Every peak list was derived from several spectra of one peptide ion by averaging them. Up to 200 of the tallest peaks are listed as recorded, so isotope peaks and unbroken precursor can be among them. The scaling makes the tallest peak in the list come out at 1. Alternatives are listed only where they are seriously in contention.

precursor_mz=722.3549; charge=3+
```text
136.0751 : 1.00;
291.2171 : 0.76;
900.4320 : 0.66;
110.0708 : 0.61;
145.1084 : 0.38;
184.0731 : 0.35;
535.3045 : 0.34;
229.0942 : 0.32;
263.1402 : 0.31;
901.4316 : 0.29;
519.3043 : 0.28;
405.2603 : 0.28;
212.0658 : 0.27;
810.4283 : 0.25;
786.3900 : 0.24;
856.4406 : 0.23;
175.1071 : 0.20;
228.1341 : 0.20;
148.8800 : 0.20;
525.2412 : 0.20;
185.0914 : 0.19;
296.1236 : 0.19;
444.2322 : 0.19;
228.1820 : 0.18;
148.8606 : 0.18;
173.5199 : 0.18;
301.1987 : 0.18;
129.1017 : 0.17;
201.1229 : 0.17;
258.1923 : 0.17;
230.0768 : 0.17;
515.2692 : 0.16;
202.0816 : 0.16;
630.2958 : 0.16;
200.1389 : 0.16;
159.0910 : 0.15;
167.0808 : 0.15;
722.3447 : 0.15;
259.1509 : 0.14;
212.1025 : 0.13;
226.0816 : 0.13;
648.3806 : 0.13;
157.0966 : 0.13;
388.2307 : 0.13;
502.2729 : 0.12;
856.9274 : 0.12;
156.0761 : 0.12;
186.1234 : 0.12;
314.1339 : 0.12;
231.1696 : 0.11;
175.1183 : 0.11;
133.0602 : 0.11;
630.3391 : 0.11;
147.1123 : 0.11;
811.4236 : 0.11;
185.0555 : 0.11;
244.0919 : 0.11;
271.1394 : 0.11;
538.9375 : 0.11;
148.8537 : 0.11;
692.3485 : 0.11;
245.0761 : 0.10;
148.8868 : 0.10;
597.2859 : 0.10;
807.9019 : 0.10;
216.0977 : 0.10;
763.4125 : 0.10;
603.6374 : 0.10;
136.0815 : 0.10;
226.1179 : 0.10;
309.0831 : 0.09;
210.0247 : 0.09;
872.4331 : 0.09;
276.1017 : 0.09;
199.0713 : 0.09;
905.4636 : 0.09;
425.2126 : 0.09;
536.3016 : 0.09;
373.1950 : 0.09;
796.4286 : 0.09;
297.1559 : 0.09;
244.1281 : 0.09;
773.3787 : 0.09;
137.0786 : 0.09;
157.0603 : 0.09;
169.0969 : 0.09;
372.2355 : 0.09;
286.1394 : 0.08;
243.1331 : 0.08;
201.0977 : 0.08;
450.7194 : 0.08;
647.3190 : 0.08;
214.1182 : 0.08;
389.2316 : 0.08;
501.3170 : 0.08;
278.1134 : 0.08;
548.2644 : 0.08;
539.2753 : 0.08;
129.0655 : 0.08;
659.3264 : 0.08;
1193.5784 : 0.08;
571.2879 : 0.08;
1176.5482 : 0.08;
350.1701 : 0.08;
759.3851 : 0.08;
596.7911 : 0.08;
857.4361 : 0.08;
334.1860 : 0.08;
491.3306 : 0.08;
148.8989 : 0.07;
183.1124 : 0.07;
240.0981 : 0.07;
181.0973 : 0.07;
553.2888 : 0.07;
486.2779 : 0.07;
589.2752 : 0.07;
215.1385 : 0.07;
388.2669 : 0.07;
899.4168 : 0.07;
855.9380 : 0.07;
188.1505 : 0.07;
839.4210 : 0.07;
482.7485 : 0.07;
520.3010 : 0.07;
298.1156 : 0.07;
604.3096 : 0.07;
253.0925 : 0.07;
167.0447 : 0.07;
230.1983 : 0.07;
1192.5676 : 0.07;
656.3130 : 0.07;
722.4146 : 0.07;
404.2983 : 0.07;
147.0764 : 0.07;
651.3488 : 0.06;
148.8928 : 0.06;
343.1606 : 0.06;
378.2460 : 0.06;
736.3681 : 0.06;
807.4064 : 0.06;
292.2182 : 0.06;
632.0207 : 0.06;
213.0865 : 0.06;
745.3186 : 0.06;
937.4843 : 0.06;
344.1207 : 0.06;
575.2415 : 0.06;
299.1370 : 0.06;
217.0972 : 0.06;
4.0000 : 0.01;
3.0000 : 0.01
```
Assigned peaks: y1 +K[+144.1021] at 291.22 | y2 +N at 405.26 | y3 +N at 519.30 | y5 +YQ at 810.43 | b1 +[+144.1021]-I at 258.19 | b3 +YN at 535.30 | b4 +I at 648.38 | b5 +D at 763.41 | b9 at 1192.57 | y2-17 at 388.23 | y3-17 at 502.27 | y4-17 at 630.34 | a1 at 230.20 | int(NID) at 343.16 | imm(Y) at 136.08 | whole tag at 145.11 | imm(Y) M+1 at 137.08 | y1 M+1 at 292.22 | y3 M+1 at 520.30 | b3 M+1 at 536.30 | y5 M+1 at 811.42 | b9 M+1 at 1193.58
Ranking:
  [+144.1021]-IYNIDNSNNYYQNNK[+144.1021], 0.99
Mods: an iTRAQ 4-plex tag on the N-terminus and an iTRAQ 4-plex tag on K15
Monoisotopic mass: 2164.0429 Da
Explained intensity: 24%
Bond coverage: 9 of 14

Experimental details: Sample origin: Plasmodium falciparum. Peptide fragmentation: HCD.